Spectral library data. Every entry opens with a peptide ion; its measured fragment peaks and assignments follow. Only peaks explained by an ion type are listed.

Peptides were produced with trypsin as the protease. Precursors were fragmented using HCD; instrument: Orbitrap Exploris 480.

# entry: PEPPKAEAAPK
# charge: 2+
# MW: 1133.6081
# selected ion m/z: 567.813
"mass/charge","norm. int.","annotation"
"129.102","18","y1-H2O"
"147.113","5","y1"
"199.107","30","a2"
"226.155","6","y2-H2O"
"227.102","45","b2"
"244.165","20","y2"
"323.208","4","internal PPK"
"324.151","4","b3"
"386.237","4","y4"
"406.238","9","y8^2"
"454.763","100","y9^2"
"510.281","6","y10-H2O^2"
"586.320","4","y6"
"714.416","3","y7"
"811.466","19","y8"
"891.462","7","b9"
"908.518","65","y9"
"1037.573","2","y10"
Probability correct: 0.99

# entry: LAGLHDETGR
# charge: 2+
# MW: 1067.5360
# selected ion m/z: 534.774
"mass/charge","norm. int.","annotation"
"110.071","45","imm H"
"157.133","28","a2"
"175.119","17","y1"
"185.128","23","b2"
"242.149","55","b3"
"333.188","12","y3"
"357.661","64","y6^2"
"414.203","10","y7^2"
"442.714","51","y8^2"
"462.230","21","y4"
"464.301","9","a5"
"478.232","63","y9^2"
"492.292","9","b5"
"525.770","16","precursor-H2O^2"
"526.263","17","precursor-NH3^2"
"577.256","64","y5"
"607.318","6","b6"
"714.316","100","y6"
"827.394","7","y7"
"884.419","52","y8"
"955.460","17","y9"
Probability correct: 0.99

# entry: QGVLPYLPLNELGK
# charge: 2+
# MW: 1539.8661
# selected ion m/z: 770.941
"mass/charge","norm. int.","annotation"
"101.071","5","a1"
"129.102","3","y1-H2O"
"136.076","3","imm Y"
"147.113","2","y1"
"168.076","4","b2-H2O"
"186.087","18","b2"
"204.134","4","y2"
"233.128","6","internal PY-CO"
"257.160","11","a3"
"261.123","9","internal PY"
"267.144","7","b3-H2O"
"268.128","8","b3-NH3"
"285.155","82","b3"
"317.218","2","y3"
"370.244","5","a4"
"374.207","7","internal LPY"
"380.229","10","b4-H2O"
"381.213","4","b4-NH3"
"398.239","13","b4"
"454.230","4","internal PLNE"
"560.305","3","y5"
"567.314","4","internal PLNEL"
"572.322","6","y10^2"
"628.863","3","y11^2"
"658.353","2","b6"
"753.429","5","b7-H2O"
"761.934","10","precursor-H2O^2"
"883.525","13","y8"
"1046.590","8","y9"
"1126.615","4","y10-NH3"
"1143.639","100","y10"
"1256.724","19","y11"
Probability correct: 0.99

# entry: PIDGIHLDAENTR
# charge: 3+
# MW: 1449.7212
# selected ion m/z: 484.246
"mass/charge","norm. int.","annotation"
"102.055","7","imm E"
"110.071","77","imm H"
"175.119","17","y1"
"183.149","100","a2"
"211.144","16","b2"
"251.150","9","internal IH"
"286.139","10","internal IDG"
"317.171","25","b6^2"
"326.171","9","b3"
"366.176","8","internal HLD"
"383.192","13","b4"
"390.209","9","y3"
"423.198","16","internal DGIH"
"431.224","9","b8^2"
"468.281","10","a5"
"478.233","51","y8^2"
"496.278","11","b5"
"519.251","10","y4"
"563.285","23","y10^2"
"590.288","37","y5"
"620.799","62","y11^2"
"633.335","14","b6"
"668.339","7","y12-H2O^2"
"677.340","50","y12^2"
"705.314","88","y6"
"818.400","65","y7"
"955.458","24","y8"
Probability correct: 0.99